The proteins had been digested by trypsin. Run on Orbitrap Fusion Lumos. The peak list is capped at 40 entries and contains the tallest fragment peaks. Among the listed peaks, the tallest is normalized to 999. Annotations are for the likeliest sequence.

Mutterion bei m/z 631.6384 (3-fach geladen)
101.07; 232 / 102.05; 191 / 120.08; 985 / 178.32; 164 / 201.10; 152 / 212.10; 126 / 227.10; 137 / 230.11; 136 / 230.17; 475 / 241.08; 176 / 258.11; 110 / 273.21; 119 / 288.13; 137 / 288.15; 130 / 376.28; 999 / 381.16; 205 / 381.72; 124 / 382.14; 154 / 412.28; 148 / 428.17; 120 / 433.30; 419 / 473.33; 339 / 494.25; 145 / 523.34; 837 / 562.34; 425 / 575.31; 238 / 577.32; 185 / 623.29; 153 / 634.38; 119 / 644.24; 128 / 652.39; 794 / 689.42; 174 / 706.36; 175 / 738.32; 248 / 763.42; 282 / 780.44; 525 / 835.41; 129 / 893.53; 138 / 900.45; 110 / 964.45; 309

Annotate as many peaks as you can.
Imm-E = 102.05, Imm-F = 120.08, tag ion = 230.17, y(1) = 376.28, b(1) = 381.16, y(2) = 433.30, b(2) = 494.25, y(3) = 562.34, b(3) = 623.29, b(4) = 738.32

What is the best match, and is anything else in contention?
[+229.1629]-C[+47.9847]LEDM[+15.9949]FDALEGK[+229.1629]
Posterior probability: 0.90